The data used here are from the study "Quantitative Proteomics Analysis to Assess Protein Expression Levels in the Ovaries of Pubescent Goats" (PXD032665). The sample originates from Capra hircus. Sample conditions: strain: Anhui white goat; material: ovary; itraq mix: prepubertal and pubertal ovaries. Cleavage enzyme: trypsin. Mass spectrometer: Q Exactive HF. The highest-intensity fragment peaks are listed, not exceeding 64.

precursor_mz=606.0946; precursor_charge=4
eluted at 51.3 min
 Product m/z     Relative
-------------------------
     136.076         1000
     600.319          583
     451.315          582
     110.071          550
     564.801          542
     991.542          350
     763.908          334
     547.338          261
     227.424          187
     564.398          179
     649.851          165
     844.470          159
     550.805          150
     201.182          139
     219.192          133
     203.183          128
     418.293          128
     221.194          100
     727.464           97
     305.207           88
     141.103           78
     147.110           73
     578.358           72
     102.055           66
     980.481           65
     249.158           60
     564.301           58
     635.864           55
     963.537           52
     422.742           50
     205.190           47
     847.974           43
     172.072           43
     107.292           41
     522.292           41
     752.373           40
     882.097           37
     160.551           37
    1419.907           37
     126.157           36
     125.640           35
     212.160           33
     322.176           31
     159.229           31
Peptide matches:
* (+304.21)-LEPAEFHAVLDPAYIK(+304.21) [almost certain]
Modified residues: an iTRAQ 8-plex tag on the N-terminus and an iTRAQ 8-plex tag on K16
Precursor error: -3.0 ppm
Matched intensity: 72%
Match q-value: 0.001
Observed mass: 2420.349 Da
Order not fixed by the main ion series: P3-E5, L10-D11, P12-A13
Fragment matches: 102.055 (Imm-E), 110.071 (Imm-H), 136.076 (Imm-Y), 418.293 (b1), 451.315 (y1), 547.338 (b2), 564.398 (y2), 564.801 (b7^2+), 600.319 (b8^2+), 649.851 (b9^2+), 727.464 (y3), 763.908 (b11^2+), 844.470 (b5), 963.537 (a6), 991.542 (b6)